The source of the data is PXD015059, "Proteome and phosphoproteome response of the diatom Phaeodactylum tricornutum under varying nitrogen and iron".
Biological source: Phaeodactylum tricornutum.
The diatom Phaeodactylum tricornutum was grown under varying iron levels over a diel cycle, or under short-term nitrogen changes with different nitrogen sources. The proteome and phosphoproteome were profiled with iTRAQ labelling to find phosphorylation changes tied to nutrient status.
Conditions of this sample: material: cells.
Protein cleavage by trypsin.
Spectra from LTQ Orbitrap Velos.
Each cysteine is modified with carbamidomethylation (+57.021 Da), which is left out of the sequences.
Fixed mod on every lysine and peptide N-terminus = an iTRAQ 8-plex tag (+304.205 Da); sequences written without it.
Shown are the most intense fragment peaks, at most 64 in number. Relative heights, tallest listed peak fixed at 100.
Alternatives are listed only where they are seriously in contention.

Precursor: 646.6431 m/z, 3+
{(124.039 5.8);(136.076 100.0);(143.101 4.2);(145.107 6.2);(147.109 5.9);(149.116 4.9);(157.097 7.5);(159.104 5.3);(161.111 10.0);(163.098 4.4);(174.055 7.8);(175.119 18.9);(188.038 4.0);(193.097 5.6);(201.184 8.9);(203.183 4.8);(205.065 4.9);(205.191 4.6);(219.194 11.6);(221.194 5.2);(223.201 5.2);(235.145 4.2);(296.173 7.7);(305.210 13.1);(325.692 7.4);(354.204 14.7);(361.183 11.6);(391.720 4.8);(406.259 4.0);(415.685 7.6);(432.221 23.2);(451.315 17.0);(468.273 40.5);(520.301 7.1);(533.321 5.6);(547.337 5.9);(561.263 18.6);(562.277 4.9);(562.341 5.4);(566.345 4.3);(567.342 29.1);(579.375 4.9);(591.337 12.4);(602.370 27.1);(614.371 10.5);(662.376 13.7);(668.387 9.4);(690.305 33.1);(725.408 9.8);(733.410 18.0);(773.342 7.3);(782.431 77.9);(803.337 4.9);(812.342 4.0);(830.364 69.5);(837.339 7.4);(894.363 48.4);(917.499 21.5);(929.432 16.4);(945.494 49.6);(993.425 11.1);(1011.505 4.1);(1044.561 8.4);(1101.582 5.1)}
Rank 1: YVTGGYVGM[Oxidation]EEAGER 0.99
Share of listed intensity explained: 68%; Taxon: Phaeodactylum tricornutum
Ions assigned:
imm Y: 136.076
VG internal: 157.097
y_1: 175.119
GM[Oxidation] internal: 205.065
cleaved tag: 305.210
y_3: 361.183
y_4: 432.221
b_1: 468.273
y_5: 561.263
b_2: 567.342
b_3: 668.387
y_6: 690.305
b_4: 725.408
y_7-CH4SO: 773.342
b_5: 782.431
y_8-CH4SO: 830.364
y_7: 837.339
y_8: 894.363
a_6: 917.499
y_9-CH4SO: 929.432
b_6: 945.494
y_9: 993.425
b_7: 1044.561
b_8: 1101.582